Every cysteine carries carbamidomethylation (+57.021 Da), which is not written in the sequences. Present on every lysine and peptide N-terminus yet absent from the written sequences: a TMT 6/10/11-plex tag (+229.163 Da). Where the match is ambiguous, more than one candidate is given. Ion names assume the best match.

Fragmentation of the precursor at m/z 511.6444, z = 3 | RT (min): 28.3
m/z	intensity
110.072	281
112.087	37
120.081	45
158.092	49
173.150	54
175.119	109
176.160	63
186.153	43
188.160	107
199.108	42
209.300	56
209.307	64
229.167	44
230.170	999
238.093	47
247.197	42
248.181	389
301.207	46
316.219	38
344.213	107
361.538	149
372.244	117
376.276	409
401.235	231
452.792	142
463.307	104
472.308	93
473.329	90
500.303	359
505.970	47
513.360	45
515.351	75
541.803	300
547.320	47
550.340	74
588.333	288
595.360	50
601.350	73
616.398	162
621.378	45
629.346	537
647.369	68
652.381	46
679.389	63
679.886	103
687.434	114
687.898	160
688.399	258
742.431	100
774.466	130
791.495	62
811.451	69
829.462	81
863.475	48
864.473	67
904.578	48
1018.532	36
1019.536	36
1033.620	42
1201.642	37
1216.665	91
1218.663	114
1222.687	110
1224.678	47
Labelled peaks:
112.087	Imm-R-NH3
230.170	cleaved tag
316.219	a1+
344.213	b1+
376.276	y1+
401.235	b2+
452.792	y6++
472.308	a3+
500.303	b3+
505.970	precursor-NH3+++
515.351	y2-NH3+
595.360	y9++
601.350	a4+
616.398	y3-NH3+
629.346	b4+
687.434	y4-NH3+
742.431	b5+
774.466	y5-NH3+
791.495	y5+
811.451	b6-H2O+
829.462	b6+
904.578	y6+
1033.620	y7+
Peptide: NGVELSATRK, probability 0.99
Modified residues: only the fixed ones; Chemical formula: C60[13C]8H119N17[15N]2O20; Share of listed intensity explained: 50%; Cleavages seen: 7 of 9; Neutral mass: 1531.911 Da; Residues whose order the peaks leave open: A7-R9

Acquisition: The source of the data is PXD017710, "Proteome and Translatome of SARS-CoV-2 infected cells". Biological source: Homo sapiens. Proteins were proteolysed with trypsin. Measured on Q Exactive HF (HCD).